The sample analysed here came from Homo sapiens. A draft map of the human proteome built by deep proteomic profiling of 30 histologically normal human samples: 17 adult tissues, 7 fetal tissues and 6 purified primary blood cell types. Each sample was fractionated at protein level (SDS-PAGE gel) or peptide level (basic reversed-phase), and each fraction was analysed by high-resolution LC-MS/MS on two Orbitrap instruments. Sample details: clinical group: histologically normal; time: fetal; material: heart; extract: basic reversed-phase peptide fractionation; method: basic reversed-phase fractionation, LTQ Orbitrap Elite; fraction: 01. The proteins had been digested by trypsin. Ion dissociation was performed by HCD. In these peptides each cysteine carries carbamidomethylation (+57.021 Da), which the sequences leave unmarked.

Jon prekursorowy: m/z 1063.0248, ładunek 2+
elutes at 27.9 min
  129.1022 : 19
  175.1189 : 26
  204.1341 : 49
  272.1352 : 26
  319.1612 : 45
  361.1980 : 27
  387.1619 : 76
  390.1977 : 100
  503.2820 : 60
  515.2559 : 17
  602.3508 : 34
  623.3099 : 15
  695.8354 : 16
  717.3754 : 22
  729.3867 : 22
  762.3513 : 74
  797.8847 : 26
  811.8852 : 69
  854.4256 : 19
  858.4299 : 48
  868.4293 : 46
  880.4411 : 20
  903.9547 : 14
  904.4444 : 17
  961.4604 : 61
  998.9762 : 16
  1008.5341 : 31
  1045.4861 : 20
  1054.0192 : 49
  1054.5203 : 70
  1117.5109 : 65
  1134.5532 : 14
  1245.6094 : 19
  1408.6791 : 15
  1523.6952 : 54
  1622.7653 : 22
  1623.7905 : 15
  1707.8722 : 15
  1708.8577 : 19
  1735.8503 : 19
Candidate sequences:
#1 RDDKTLESGDKYDVIADGK | 0.99
Mods: none | Mass error: +0.7 ppm | Bonds covered: 13 of 18 | Protein match: Titin (TTN, Q8WZ42) | Taxon: Homo sapiens | Order not shown by the fragments: R1-D2, T5-L6, S8-D10, G18-K19
Assigned peaks:
390.1977  y(4)
387.1619  b(3)
762.3513  b(13)++
1054.5203  precursor-H2O++ isotope
811.8852  b(14)++
1117.5109  b(10)
961.4604  b(17)++
503.2820  y(5)
1523.6952  b(13)
204.1341  y(2)
1054.0192  precursor-H2O++
858.4299  b(7)
868.4293  b(15)++
319.1612  y(3)
602.3508  y(6)
1008.5341  y(9)
272.1352  b(2)
717.3754  y(7)
1622.7653  b(14)
729.3867  b(6)
880.4411  y(8)
1735.8503  b(15)
1245.6094  b(11)
129.1022  y(1)-H2O
515.2559  b(4)
695.8354  b(12)-H2O++
623.3099  b(11)++
1408.6791  b(12)
903.9547  b(16)++